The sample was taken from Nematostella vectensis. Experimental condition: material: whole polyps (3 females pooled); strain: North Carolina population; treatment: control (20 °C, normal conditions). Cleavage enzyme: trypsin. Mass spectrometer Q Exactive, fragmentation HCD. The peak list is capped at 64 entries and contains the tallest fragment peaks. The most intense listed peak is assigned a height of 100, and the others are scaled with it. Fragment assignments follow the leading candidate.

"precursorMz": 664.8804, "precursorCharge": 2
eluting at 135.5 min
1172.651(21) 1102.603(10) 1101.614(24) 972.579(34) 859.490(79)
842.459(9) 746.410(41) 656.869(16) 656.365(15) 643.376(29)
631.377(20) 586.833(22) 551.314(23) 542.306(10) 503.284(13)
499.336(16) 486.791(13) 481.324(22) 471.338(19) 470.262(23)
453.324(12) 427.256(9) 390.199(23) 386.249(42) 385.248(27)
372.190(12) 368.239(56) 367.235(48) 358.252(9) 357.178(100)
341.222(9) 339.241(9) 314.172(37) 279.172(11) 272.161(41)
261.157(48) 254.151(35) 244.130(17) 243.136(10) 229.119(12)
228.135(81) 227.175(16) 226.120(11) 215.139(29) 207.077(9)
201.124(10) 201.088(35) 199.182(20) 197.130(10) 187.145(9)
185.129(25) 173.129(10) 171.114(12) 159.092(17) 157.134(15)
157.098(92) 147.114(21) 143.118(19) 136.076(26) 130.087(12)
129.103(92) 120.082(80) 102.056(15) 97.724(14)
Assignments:
102.056	imm E
129.103	a1
130.087	y1-NH3
147.114	y1
157.098	b1
199.182	int(II-CO)
201.088	int(AE)
201.124	int(ID-CO)
215.139	int(EI-CO)
227.175	int(II)
228.135	b2
229.119	int(ID)
243.136	int(EI)
244.130	y2-NH3
261.157	y2
314.172	int(AEI)
357.178	b3
372.190	y3-H2O
390.199	y3
427.256	int(AEII)
470.262	b4
486.791	y8²⁺
503.284	y4
542.306	y9-H2O²⁺
551.314	y9²⁺
586.833	y10²⁺
631.377	y5
656.365	prec-NH3²⁺
656.869	prec-NH3²⁺ isotope
746.410	y6
842.459	y7-NH3
859.490	y7
972.579	y8
1101.614	y9
1172.651	y10
Candidate: (+43.01)-LAEIIDKIENK (90%)
Modified residues: carbamylation on the N-terminus; Chemical formula: C58H101N15O20; Precursor mass error: +8.7 ppm; Share of listed intensity explained: 62%; Cleavages seen: 10 of 10; Species: Nematostella vectensis; Neutral mass: 1327.746 Da; Order not shown by the fragments: none